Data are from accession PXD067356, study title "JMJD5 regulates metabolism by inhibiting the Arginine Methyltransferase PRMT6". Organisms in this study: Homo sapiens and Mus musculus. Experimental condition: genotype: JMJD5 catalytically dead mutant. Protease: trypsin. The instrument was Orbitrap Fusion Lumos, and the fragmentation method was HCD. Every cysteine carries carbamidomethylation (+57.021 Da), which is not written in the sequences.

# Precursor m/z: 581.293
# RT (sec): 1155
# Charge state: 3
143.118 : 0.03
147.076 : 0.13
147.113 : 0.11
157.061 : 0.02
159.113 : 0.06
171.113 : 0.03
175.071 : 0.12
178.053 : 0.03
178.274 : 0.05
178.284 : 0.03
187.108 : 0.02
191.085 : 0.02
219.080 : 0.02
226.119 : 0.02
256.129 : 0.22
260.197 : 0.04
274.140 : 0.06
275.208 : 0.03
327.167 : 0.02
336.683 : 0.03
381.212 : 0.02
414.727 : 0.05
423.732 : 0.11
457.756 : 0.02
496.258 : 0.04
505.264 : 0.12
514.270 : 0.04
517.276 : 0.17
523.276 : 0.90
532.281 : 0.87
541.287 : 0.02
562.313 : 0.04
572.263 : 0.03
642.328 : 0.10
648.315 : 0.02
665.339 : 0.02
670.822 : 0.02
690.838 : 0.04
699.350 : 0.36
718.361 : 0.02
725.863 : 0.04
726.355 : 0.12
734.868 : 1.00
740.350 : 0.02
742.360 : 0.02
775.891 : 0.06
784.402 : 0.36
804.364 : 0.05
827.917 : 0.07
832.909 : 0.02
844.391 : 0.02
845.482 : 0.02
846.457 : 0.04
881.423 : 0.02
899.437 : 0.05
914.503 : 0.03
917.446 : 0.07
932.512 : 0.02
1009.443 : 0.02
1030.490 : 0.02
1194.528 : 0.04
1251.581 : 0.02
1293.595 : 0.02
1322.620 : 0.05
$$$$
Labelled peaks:
- 147.113: y1 +K
- 275.208: y2 +K
- 562.313: y9++
- 642.328: y10++ +C
- 699.350: y11++ +N
- 734.868: y12++ +A
- 784.402: y13++ +V
- 827.917: y14++ +S
- 175.071: b2 +SS
- 274.140: b3 +V
- 690.838: y11-NH3++
- 725.863: y12-H2O++
- 726.355: y12-NH3++
- 775.891: y13-NH3++
- 157.061: b2-H2O
- 256.129: b3-H2O
- 327.167: b4-H2O
- 147.076: a2
- 143.118: internal VA-CO
- 159.113: internal SV-CO
- 171.113: internal VA
- 187.108: internal SV
Best match: SSVANCYIRNSTNKK
Confidence: 99%
Other contenders: none close
Modified residues: only the fixed ones
Theoretical neutral mass: 1740.8577 Da
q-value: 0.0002
Organism: Homo sapiens
Observed mass: 1740.857 Da
Residues whose order the peaks leave open: Y7-N13